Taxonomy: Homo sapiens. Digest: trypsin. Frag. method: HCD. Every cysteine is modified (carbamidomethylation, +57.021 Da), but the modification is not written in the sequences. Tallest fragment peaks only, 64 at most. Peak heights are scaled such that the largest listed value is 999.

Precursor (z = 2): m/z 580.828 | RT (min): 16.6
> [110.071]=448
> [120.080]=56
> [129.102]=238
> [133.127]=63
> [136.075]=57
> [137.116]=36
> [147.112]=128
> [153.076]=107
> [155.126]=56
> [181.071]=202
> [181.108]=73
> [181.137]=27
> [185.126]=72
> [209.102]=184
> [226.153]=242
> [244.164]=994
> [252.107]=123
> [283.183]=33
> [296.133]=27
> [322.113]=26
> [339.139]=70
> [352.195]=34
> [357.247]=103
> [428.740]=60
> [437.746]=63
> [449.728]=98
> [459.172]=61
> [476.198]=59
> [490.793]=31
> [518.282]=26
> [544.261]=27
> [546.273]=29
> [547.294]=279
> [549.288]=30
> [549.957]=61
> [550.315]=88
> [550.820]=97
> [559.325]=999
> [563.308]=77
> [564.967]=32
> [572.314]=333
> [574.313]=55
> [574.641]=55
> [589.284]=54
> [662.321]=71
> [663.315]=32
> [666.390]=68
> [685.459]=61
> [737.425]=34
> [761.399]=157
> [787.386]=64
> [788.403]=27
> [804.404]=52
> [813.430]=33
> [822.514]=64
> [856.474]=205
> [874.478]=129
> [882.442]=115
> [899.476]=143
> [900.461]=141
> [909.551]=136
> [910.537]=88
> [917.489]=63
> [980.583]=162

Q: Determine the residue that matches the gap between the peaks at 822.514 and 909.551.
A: Peak-to-peak difference 87.037; matches serine (S), residue mass 87.032.

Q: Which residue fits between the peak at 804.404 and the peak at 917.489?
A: The spacing of 113.085 matches leucine or isoleucine (L/I), whose residue mass is 113.084.

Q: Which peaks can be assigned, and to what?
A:
110.071  immonium H
129.102  y1-H2O
147.112  y1
153.076  a1
181.071  b1
226.153  y2-H2O
244.164  y2
252.107  b2
296.133  internal ASH
339.139  b3
357.247  y3
476.198  b4
490.793  y9²⁺
572.314  precursor-NH3²⁺
589.284  b5
685.459  y6
787.386  b7-NH3
804.404  b7
822.514  y7
899.476  b8-H2O
900.461  b8-NH3
909.551  y8
917.489  b8
980.583  y9

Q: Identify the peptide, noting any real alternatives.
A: (carb)-HASHISKLPK
Posterior probability: 99%

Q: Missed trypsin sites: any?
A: 1 in total, after K7.

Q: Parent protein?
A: Poly [ADP-ribose] polymerase 1 (PARP1, P09874), residues 934 to 943.